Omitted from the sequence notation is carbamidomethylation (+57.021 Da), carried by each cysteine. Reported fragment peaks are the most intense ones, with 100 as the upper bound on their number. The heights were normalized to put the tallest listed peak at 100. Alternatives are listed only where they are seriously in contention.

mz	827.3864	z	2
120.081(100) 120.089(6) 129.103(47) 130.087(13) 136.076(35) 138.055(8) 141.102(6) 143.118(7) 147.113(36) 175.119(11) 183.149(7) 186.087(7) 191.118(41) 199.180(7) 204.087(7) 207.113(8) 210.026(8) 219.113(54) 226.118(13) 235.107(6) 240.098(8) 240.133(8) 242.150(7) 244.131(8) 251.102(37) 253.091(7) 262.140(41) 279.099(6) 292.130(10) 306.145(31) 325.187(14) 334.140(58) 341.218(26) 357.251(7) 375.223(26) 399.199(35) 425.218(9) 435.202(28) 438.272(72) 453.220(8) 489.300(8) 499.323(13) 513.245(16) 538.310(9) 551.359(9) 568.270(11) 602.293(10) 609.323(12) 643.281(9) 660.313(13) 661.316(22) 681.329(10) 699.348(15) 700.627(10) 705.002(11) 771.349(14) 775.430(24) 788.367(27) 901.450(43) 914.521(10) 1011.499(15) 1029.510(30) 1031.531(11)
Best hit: FADYQQIQFNHDK
Confidence: 99%
Also possible: nothing close
Modifications: none; Precursor mass error: -0.0 ppm; Cleavages seen: 10 of 12; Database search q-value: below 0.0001; Neutral mass: 1652.758 Da; Stretches of unproven order: F1-A2, Y4-Q5
Assigned peaks: imm F 120.08, b3 334.14, b2 219.11, y1-H2O 129.10, y7 901.45, y2 262.14, a2 191.12, internal-DY-CO 251.10, y1 147.11, y3 399.20, imm Y 136.08, a3 306.15, y8 1029.51, y6 788.37, y4 513.25, y8-H2O 1011.50, y6-NH3 771.35, y1-NH3 130.09, y5 660.31, internal-YQ 292.13, y5-NH3 643.28, y2-H2O 244.13, internal-HD 253.09, internal-QI 242.15, internal-DY 279.10

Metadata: Digestion of the proteins employed trypsin. Setup: Q Exactive HF, HCD.